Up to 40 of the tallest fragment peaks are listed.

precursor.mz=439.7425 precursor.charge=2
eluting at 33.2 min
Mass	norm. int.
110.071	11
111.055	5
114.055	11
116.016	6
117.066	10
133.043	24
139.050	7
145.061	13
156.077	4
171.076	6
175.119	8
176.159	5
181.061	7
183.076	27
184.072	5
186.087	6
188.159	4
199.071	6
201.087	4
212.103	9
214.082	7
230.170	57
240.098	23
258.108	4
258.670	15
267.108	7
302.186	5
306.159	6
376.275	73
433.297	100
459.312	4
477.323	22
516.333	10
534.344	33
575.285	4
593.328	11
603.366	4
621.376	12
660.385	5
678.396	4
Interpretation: (ac)-ASGSGTK(tmt) - 0.99
Modified residues: acetylation on the N-terminus and a TMT 6/10/11-plex tag on K7
Elemental formula: C33[13C]4H64N9[15N]O14
Monoisotopic mass: 877.4708 Da
Precursor mass error: -0.4 ppm
Explained intensity: 55%
Protein's organism: Homo sapiens
Marked peaks:
* 114.06 = b1
* 117.07 = int(SG-CO)
* 145.06 = int(SG)
* 183.08 = b2-H2O
* 201.09 = b2
* 230.17 = cleaved tag
* 240.10 = b3-H2O
* 258.11 = b3
* 302.19 = y4-H2O^2+
* 376.28 = y1
* 459.31 = y2-H2O
* 477.32 = y2
* 516.33 = y3-H2O
* 534.34 = y3
* 603.37 = y4-H2O
* 621.38 = y4
* 660.39 = y5-H2O
* 678.40 = y5

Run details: The sample was obtained from Homo sapiens. Conditions of this sample: strain: KKU-100; material: biliary tract cancer cells; extract: whole proteome. The digestion used trypsin. Instrument used: Q Exactive.